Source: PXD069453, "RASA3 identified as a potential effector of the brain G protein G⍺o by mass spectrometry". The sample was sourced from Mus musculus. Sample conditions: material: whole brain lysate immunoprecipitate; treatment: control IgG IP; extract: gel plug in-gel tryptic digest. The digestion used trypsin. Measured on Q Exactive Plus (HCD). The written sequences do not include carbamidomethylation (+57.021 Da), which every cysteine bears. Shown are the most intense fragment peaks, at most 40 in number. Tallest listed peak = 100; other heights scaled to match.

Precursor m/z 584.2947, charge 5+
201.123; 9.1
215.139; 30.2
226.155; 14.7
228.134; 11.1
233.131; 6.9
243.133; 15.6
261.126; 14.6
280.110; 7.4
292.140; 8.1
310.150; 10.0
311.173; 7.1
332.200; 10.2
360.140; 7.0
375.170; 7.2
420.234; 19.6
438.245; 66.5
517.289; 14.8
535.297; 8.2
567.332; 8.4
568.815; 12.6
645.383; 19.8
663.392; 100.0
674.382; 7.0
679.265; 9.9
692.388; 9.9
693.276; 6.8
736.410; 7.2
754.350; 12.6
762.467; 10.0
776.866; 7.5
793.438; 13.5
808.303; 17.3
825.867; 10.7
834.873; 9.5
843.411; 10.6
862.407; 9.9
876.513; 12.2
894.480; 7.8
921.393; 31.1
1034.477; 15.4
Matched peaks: 438.245 (y4+); 663.392 (y6+); 332.200 (y6++); 762.467 (y7+); 568.815 (y10++); 243.133 (b2+); 921.393 (b7+); 1034.477 (b8+); 834.873 (b13++); 420.234 (y4-H2O+); 825.867 (b13-H2O++); 215.139 (a2+); 226.155 (int PK); 228.134 (int LN); 233.131 (int LM[+15.9949]-CO); 261.126 (int LM[+15.9949]); 292.140 (int PGH); 311.173 (int NVP); 375.170 (int M[+15.9949]LN); 517.289 (int PKPGH)
Best match: LEERYDDLKEEM[+15.9949]TLM[+15.9949]LNVPKPGHK (90%)
Formula: C126H205N33O42S2
Calculated monoisotopic mass: 2916.4361 Da
Intensity explained: 67%
Cleavages seen: 8 of 23
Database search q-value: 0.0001
Source protein: Unconventional myosin-Va (Myo5a, Q99104)
Position in protein: 1088-1111
Neutral mass: 2916.437 Da
Order not fixed by the main ion series: L1-E2, E3-D7, K9-T13, M15-N17, P19-K20, P21-K24